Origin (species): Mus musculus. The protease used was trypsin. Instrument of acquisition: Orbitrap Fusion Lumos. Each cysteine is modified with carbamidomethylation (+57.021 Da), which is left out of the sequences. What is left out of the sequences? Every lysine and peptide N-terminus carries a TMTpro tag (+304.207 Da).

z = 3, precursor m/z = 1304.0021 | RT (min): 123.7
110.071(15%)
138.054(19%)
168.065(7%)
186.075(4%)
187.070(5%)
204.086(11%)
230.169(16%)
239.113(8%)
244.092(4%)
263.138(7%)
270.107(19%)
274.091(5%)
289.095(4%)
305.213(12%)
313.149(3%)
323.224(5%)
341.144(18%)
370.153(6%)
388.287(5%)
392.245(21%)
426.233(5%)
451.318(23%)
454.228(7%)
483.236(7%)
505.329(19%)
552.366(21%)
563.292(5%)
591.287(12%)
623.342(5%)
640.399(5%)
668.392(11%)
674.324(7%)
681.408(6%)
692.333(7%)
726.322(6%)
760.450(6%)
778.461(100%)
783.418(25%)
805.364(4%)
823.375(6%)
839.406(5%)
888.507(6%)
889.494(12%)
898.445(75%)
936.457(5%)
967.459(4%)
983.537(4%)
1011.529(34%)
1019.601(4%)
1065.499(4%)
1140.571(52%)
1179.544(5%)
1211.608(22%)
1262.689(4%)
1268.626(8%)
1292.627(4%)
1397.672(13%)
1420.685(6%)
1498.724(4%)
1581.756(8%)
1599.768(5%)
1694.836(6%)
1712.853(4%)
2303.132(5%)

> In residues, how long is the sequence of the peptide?
30 residues in total.

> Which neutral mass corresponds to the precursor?
Subtract 1.00728 from the m/z and multiply the result by 3: 3908.984 Da.

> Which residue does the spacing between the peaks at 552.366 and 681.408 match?
Gap of 129.042 observed, consistent with residue mass 129.043 for glutamate (E).

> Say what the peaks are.
451.318 y1 +K, 552.366 y2 +T, 681.408 y3 +E, 778.461 y4 +P, 1019.601 y6 +LQ, 1262.689 y8 +EN, 392.245 b1 +S, 505.329 b2 +L, 668.392 b3 +Y, 783.418 b4 +D, 898.445 b5 +D, 1011.529 b6 +I, 1140.571 b7 +E, 1211.608 b8 +A, 1268.626 b9 +G, 1397.672 b10 +E, 1498.724 b11 +T, 1599.768 b12 +T, 1712.853 b13 +L, 2303.132 b19, 760.450 y4-H2O, 888.507 y5-H2O, 889.494 y5-NH3, 1581.756 b12-H2O, 1694.836 b13-H2O, 640.399 a3, 983.537 a6, 187.070 int. GE, 239.113 int. HT, 244.092 int. EN, 270.107 int. PGD, 341.144 int. PGDA, 370.153 int. HTM, 454.228 int. PGDAI, 483.236 int. IHTM, 591.287 int. PGDAIH, 110.071 Imm-H, 305.213 intact tag

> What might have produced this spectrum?
SLYDDIEAGETTLPGDAIHTMIENLQPETK (confidence 0.99)

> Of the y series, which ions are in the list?
y1, y2, y3, y4, y6 and y8.

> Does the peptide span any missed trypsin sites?
No missed sites.

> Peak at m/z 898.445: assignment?
Identity of m/z 898.445: b5 - the first 5 residues (SLYDD), charge 1+.

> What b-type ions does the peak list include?
b1, b2, b3, b4, b5, b6, b7, b8, b9, b10, b11, b12, b13 and b19.